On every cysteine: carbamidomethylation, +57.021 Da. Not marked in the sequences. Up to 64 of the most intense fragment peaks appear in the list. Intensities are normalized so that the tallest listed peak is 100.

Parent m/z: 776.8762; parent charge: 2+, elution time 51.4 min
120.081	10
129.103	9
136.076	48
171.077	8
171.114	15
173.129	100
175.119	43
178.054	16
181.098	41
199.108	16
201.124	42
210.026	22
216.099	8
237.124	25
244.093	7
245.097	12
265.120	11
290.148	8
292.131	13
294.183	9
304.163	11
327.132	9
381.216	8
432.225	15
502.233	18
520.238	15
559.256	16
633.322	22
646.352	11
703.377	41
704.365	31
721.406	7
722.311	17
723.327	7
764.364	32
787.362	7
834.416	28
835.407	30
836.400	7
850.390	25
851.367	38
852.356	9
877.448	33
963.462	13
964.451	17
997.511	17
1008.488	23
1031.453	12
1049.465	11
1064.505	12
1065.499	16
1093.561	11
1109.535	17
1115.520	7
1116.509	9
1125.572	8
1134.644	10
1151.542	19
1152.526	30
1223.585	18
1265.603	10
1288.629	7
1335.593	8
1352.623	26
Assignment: TVENTMLMLTEDR (prob. 0.99)
Modified residues: none
Calculated mass: 1551.7273 Da
Mass error: +6.8 ppm
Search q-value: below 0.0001
Neutral mass: 1551.738 Da
Order not shown by the fragments: T1-V2, T10-E11
Peak annotations: 173.129 (a(2)) | 175.119 (y(1)) | 201.124 (b(2)) | 877.448 (y(7)) | 764.364 (y(6)) | 1352.623 (y(11)) | 1008.488 (y(8)) | 633.322 (y(5)) | 1223.585 (y(10)) | 1109.535 (y(9)) | 520.238 (y(4)) | 290.148 (y(2)) | 1335.593 (y(11)-NH3)
Further peaks fit a co-eluting peptide: TYYQFEFTVQAR [z=2] - 265.120 (b(2)) | 721.406 (y(6)) | 997.511 (y(8)) | 1125.572 (y(9)) | 1288.629 (y(10))

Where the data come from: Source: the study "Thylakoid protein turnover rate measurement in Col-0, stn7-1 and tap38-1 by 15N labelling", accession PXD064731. Sample species: Arabidopsis thaliana. Experimental condition: strain: Col-0; genotype: wild type; treatment: 15N metabolic labelling. The sample was digested using trypsin. Instrument: Orbitrap Exploris 240, HCD.